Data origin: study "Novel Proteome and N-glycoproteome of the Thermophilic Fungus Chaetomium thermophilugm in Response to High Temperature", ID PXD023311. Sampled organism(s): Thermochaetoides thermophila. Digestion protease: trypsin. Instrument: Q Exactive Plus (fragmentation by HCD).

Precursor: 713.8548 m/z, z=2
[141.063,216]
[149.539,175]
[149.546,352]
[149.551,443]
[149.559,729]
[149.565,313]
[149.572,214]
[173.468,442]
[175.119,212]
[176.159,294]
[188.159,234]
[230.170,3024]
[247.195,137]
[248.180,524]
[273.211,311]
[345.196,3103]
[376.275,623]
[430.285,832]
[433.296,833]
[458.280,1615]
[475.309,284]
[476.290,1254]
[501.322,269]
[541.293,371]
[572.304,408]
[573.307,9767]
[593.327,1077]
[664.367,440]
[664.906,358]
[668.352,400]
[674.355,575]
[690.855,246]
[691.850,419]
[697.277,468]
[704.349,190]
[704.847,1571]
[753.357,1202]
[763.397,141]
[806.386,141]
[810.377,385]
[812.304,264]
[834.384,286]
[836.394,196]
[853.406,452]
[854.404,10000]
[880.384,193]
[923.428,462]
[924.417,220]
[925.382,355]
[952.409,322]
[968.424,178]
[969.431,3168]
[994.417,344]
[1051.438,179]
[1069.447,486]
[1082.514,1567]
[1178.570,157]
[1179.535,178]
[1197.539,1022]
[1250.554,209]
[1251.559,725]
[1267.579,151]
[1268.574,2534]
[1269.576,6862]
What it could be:
1. (+229.16)-DLN(+0.98)TC(+57.02)C(+57.02)GK(+229.16), 0.99
Modified residues: a TMT 6/10/11-plex tag on the N-terminus, deamidation on N3, carbamidomethylation on C5, carbamidomethylation on C6 and a TMT 6/10/11-plex tag on K8
Error: -3.3 ppm
Explained intensity: 62%
Cleavages seen: 7 of 7
Source protein: lytic cellulose monooxygenase (C4-dehydrogenating) (CTHT_0022130, G0S408)
Position in protein: 147-154
Residues the ladder does not order: none
Explained peaks: cleaved tag at 230.170, b1 at 345.196, y1 at 376.275, a2 at 430.285, y2 at 433.296, b2 at 458.280, b3 at 573.307, y3 at 593.327, b4 at 674.355, precursor-18(2+) at 704.847, y4 at 753.357, a5 at 806.386, b5 at 834.384, y5-18 at 836.394, y5 at 854.404, y6-17 at 952.409, y6 at 969.431, b6 at 994.417, b7 at 1051.438, y7 at 1082.514